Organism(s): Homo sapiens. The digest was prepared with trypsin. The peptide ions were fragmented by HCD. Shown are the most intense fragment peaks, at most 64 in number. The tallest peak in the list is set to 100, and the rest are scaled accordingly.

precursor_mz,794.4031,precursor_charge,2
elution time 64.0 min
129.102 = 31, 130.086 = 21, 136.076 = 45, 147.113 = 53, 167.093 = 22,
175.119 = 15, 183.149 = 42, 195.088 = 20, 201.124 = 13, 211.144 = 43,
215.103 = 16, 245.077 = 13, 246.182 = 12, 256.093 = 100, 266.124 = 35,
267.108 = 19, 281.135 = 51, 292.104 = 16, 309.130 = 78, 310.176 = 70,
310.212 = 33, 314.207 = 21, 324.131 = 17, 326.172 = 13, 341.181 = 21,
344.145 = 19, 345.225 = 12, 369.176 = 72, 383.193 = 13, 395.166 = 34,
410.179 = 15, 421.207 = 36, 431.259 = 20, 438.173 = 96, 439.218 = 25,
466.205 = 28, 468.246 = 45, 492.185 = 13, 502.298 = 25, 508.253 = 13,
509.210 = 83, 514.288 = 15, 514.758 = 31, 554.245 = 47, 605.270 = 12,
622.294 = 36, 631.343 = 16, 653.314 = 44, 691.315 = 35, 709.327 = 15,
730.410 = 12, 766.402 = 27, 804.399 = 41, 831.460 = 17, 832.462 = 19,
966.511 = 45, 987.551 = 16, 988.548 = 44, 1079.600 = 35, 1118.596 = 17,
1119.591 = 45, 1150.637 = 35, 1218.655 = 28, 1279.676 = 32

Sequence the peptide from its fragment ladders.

The 2+ precursor ion, m/z 794.4031, has neutral mass 1586.792 Da.

The y-ion series, read from the C-terminus, with a start of 19.018 (water plus a proton):
y1 147.113: +128.095 = K
y2 310.176: +163.063 = Y
y3 439.218: +129.042 = E
y4 554.245: +115.027 = D
y5 653.314: +99.069 = V
y6 766.402: +113.088 = L/I
y8 966.511: +200.109 = a mass that would fit L/I + S, or T + V
y9 1079.600: +113.089 = L/I
y10 1150.637: +71.037 = A
y11 1279.676: +129.039 = E
End of the y ladder to MH+: 308.12 = unidentified residues

b series read N-terminus first; origin at a proton (1.007):
b ion 309.130: +308.123 = unidentified residues
b ion 438.173: +129.043 = E
b ion 509.210: +71.037 = A
b ion 622.294: +113.084 = L/I
b ion 709.327: +87.033 = S

The complement of y 766.402 lies 113.08 from b 709.327: L/I

Putting the steps together: (308.123 Da)EALSLLVDEYK. This is not a full sequence. Leu and Ile weigh the same, so both are written L.

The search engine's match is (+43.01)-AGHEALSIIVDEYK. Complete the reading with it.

- (+43.01)-AGH: calculated 308.123, observed 308.123
Peptide mass: 1586.794 Da (calculated).

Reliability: confident, 99%
Explained peaks: 129.102 [y(1)-H2O]; 130.086 [y(1)-NH3]; 136.076 [Imm-Y]; 147.113 [y(1)]; 167.093 [int GH-CO]; 195.088 [int GH]; 201.124 [int LS]; 215.103 [int VD]; 245.077 [int DE]; 267.108 [int HE]; 281.135 [a(3)]; 309.130 [b(3)]; 310.176 [y(2)]; 314.207 [int LSI]; 324.131 [int GHE]; 344.145 [int VDE]; 395.166 [int GHEA]; 410.179 [a(4)]; 421.207 [y(3)-H2O]; 438.173 [b(4)]; 439.218 [y(3)]; 468.246 [b(9)²⁺]; 509.210 [b(5)]; 554.245 [y(4)]; 622.294 [b(6)]; 631.343 [y(11)-H2O²⁺]; 653.314 [y(5)]; 691.315 [b(7)-H2O]; 709.327 [b(7)]; 766.402 [y(6)]; 804.399 [b(8)-H2O]; 966.511 [y(8)]; 1079.600 [y(9)]; 1150.637 [y(10)]; 1279.676 [y(11)]